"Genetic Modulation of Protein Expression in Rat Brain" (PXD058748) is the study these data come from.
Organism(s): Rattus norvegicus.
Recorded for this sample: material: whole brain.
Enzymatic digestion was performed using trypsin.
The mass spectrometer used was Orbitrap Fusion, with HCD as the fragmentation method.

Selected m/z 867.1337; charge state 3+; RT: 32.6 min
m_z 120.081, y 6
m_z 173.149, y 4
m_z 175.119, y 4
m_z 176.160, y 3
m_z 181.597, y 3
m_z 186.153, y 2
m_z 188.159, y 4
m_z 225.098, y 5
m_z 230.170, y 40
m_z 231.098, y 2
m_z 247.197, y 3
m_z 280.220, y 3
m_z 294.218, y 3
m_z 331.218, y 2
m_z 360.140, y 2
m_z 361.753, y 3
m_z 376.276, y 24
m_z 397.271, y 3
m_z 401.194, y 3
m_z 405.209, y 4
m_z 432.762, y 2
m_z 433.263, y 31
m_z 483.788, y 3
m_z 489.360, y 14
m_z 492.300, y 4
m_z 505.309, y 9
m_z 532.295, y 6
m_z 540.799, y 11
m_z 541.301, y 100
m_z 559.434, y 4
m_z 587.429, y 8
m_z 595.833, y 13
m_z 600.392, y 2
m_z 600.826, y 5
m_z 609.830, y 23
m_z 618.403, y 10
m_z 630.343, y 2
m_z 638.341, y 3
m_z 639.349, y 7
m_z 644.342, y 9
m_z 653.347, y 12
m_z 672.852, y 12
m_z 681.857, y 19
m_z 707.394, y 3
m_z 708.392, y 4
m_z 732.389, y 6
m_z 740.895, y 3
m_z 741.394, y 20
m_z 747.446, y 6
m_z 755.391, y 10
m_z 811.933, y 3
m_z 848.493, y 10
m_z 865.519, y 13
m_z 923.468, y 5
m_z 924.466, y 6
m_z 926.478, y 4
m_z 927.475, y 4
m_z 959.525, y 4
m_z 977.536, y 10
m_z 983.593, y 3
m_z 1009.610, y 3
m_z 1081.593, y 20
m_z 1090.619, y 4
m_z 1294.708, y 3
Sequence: [TMT6plex]-K[TMT6plex]YDTDHSGFIETEELK[TMT6plex]
Assignment confidence: near certain
Mods: a TMT 6/10/11-plex tag on the N-terminus, a TMT 6/10/11-plex tag on K1 and a TMT 6/10/11-plex tag on K16
Share of listed intensity explained: 75%
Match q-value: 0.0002
Order not shown by the fragments: Y2-D3
Assignments: 120.08 immonium F | 225.10 internal HS | 230.17 cleaved tag | 231.10 internal ET | 294.22 b1 2+ | 360.14 internal ETE | 376.28 y1 | 433.26 b3 2+ | 483.79 b4 2+ | 489.36 y2 | 532.30 b5-H2O 2+ | 541.30 b5 2+ | 559.43 a1 | 587.43 b1 | 600.39 y3-H2O | 600.83 b6-H2O 2+ | 609.83 b6 2+ | 618.40 y3 | 639.35 y9-NH3 2+ | 644.34 b7-H2O 2+ | 653.35 b7 2+ | 672.85 b8-H2O 2+ | 681.86 b8 2+ | 747.45 y4 | 755.39 b9 2+ | 811.93 b10 2+ | 848.49 y5 | 865.52 b3 | 959.53 y6-H2O | 977.54 y6 | 1081.59 b5 | 1090.62 y7 | 1294.71 y9